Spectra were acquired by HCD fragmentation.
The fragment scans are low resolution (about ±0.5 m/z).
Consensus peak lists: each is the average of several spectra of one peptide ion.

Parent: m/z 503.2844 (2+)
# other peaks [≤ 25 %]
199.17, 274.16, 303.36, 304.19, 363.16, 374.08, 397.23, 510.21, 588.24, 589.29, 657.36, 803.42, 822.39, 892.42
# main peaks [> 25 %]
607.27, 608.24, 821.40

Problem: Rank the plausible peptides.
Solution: LAITPEFSK
Probability: 0.99

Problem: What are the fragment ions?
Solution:
304.19 y5++
363.16 y3-H2O
510.21 y4
589.29 y5-H2O
607.27 y5
608.24 y5 M+1
803.42 y7-H2O
821.40 y7
822.39 y7 M+1
892.42 y8

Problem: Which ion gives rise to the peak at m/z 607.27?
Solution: You are looking at y5 at m/z 607.27, which corresponds to the last 5 residues (PEFSK), charge 1+.

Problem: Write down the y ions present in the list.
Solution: y4, y5, y7 and y8.